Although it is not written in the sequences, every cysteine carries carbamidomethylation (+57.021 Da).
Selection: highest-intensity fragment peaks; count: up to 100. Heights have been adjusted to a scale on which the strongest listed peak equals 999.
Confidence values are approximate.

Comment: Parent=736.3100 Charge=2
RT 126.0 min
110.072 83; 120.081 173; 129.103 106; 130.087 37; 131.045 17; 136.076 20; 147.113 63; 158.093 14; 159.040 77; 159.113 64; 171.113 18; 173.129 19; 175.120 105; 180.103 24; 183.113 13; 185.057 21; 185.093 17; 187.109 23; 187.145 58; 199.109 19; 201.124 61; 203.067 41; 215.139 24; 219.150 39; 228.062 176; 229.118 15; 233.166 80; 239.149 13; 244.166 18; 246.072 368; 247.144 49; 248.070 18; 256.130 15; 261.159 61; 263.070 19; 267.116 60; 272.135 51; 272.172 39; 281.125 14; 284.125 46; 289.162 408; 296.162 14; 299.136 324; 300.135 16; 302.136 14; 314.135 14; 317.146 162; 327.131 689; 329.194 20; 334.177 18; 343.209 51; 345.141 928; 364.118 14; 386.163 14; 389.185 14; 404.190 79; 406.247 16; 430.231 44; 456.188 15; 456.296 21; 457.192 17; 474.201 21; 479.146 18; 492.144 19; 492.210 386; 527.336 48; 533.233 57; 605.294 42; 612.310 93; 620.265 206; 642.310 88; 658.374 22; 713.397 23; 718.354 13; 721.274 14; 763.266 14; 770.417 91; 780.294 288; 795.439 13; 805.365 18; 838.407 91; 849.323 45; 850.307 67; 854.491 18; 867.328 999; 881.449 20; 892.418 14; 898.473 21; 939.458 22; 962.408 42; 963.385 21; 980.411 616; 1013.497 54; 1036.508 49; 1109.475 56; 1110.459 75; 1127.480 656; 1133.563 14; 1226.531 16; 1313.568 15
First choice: [+43.0058]-DSVFLSCSEDNR
Confidence: 99%
Modified residues: carbamylation on the N-terminus
Elemental formula: C58H90N18O25S
Calculated mass: 1470.6045 Da
Bond coverage: 11 of 11
Protein match: Methylosome protein WDR77 (WDR77, Q9BQA1)
Residues: 180-191
Stretches of unproven order: none
Matched peaks:
| m/z | ion |
|---|---|
| 175.120 | y1+ |
| 289.162 | y2+ |
| 404.190 | y3+ |
| 533.233 | y4+ |
| 620.265 | y5+ |
| 780.294 | y6+ |
| 867.328 | y7+ |
| 980.411 | y8+ |
| 1127.480 | y9+ |
| 159.040 | b1+ |
| 246.072 | b2+ |
| 345.141 | b3+ |
| 492.210 | b4+ |
| 605.294 | b5+ |
| 158.093 | y1-NH3+ |
| 272.135 | y2-NH3+ |
| 763.266 | y6-NH3+ |
| 849.323 | y7-H2O+ |
| 850.307 | y7-NH3+ |
| 962.408 | y8-H2O+ |
| 963.385 | y8-NH3+ |
| 1109.475 | y9-H2O+ |
| 1110.459 | y9-NH3+ |
| 228.062 | b2-H2O+ |
| 327.131 | b3-H2O+ |
| 474.201 | b4-H2O+ |
| 131.045 | a1+ |
| 317.146 | a3+ |
| 159.113 | int SV-CO |
| 173.129 | int LS-CO |
| 183.113 | int LS-H2O |
| 187.109 | int SV |
| 201.124 | int LS |
| 219.150 | int VF-CO |
| 233.166 | int FL-CO |
| 247.144 | int VF |
| 248.070 | int SC |
| 261.159 | int FL |
| 334.177 | int SVF |
| 492.144 | int CSED |
| 120.081 | imm(F) |

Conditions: The material is from Homo sapiens. Experimental condition: strain: HEK293T; material: cells; method: Q Exactive, data-dependent MS/MS. Proteolysis was carried out with trypsin. Fragmentation = HCD.